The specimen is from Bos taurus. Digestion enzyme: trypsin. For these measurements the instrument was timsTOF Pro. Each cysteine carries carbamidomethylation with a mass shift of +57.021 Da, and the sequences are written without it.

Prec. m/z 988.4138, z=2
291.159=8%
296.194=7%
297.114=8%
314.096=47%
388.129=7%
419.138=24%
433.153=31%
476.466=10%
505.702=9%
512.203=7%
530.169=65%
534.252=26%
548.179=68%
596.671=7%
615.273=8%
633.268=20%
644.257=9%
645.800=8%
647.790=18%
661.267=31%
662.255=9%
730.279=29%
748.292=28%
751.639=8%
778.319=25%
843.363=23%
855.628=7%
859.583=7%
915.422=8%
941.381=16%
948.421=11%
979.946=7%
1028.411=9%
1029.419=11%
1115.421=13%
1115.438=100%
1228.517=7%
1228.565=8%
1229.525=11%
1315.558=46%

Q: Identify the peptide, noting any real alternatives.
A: [Acetyl]-SSDTDISLSSYDEDQGSK
Confidence: confident

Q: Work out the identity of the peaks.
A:
ion	m/z
y3	291.159
b3-H2O	314.096
int(SDTD)	419.138
b4	433.153
y9-H2O++	505.702
b5-H2O	530.169
y5	534.252
b5	548.179
a6	633.268
b6	661.267
b7-H2O	730.279
b7	748.292
y7	778.319
b8-H2O	843.363
y8	941.381
b9	948.421
y9	1028.411
y9 iso1	1029.419
y10	1115.438
y11	1228.517
y11 iso1	1229.525
y12	1315.558

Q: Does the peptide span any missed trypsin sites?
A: None.